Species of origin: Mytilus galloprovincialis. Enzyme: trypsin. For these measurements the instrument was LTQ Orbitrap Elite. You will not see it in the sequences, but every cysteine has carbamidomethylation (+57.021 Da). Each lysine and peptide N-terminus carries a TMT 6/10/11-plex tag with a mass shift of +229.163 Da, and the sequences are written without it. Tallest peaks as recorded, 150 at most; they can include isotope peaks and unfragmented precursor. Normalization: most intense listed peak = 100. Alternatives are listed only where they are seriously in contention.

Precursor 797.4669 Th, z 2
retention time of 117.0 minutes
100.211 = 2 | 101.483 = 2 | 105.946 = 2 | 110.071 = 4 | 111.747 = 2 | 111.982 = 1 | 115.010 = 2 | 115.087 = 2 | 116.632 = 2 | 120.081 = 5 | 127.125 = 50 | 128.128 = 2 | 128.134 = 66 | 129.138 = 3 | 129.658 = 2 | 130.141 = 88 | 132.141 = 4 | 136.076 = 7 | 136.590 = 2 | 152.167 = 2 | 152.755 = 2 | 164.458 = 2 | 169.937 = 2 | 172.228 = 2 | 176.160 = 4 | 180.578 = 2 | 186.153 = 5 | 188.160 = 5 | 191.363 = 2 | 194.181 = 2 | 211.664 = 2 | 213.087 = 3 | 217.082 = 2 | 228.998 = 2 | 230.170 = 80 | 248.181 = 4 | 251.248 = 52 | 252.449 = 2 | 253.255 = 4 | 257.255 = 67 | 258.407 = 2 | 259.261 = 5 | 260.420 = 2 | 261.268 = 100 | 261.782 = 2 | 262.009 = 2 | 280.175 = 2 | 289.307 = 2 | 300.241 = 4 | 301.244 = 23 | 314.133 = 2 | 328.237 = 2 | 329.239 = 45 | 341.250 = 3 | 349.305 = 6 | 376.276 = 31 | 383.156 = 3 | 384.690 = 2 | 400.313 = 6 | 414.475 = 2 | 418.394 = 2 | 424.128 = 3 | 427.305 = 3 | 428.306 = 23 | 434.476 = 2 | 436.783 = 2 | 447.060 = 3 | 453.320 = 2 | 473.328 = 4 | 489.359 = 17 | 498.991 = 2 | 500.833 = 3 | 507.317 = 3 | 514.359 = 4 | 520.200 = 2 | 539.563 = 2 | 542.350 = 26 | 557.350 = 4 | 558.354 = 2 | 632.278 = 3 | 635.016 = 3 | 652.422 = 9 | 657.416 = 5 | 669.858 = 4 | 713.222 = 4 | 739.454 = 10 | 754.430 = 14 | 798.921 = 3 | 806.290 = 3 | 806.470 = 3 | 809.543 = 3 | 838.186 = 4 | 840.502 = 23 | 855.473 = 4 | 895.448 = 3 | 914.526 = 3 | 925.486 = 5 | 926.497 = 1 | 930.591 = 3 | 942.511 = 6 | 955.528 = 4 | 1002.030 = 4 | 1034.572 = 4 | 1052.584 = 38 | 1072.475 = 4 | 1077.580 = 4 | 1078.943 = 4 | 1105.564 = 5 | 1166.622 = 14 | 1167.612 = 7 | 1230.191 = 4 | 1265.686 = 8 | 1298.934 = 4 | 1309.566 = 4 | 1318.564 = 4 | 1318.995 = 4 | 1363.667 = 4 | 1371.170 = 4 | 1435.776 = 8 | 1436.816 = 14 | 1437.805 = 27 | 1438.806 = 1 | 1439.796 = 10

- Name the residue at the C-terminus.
  Lysine, symbol K.

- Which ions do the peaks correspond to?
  {"376.276": "y1 +K", "489.359": "y2 +L", "652.422": "y3 +Y", "739.454": "y4 +S", "840.502": "y5 +T", "955.528": "y6 +D", "1052.584": "y7 +P", "1166.622": "y8 +N", "1265.686": "y9 +V", "329.239": "b1 +V", "428.306": "b2 +V", "542.350": "b3 +N", "754.430": "b5 +PD", "855.473": "b6 +T", "942.511": "b7 +S", "1105.564": "b8 +Y", "1034.572": "y7-H2O", "925.486": "b7-NH3", "301.244": "a1", "400.313": "a2", "514.359": "a3", "1077.580": "a8", "314.133": "int(PDT)", "136.076": "imm Y", "230.170": "intact tag", "127.125": "reporter ion", "128.128": "reporter ion", "128.134": "reporter ion", "129.138": "reporter ion", "130.141": "reporter ion", "926.497": "b7-NH3 isotope"}

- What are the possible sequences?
  VVNPDTSYLK
Posterior probability: 99%
Next best: nothing close